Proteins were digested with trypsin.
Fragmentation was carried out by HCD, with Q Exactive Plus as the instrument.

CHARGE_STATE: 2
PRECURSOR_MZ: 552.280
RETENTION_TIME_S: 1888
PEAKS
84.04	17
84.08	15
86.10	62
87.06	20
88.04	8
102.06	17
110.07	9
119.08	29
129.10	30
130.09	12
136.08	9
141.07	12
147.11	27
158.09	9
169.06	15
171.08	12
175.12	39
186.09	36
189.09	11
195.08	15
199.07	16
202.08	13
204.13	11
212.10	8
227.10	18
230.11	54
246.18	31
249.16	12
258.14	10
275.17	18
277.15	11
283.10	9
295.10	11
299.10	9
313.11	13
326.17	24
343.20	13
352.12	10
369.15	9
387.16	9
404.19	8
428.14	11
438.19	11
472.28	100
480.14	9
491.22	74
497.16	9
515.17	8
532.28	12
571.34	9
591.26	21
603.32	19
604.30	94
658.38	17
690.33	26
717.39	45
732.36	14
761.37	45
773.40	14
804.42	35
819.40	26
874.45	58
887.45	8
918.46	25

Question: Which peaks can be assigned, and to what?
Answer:
175.12,y1
404.19,y3
491.22,y4
604.30,y5
717.39,y6
804.42,y7
918.46,y8
186.09,b2
387.16,b4
169.06,b2-NH3
283.10,b3-NH3
369.15,b4-H2O
158.09,a2
86.10,imm(L/I)
87.06,imm(N)
88.04,imm(D)

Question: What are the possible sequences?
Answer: ANNSLISNDR
Confidence: 90%

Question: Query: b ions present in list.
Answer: b2 and b4.

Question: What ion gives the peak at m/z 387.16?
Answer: It is b4 at m/z 387.16: the first 4 residues (ANNS), charge 1+.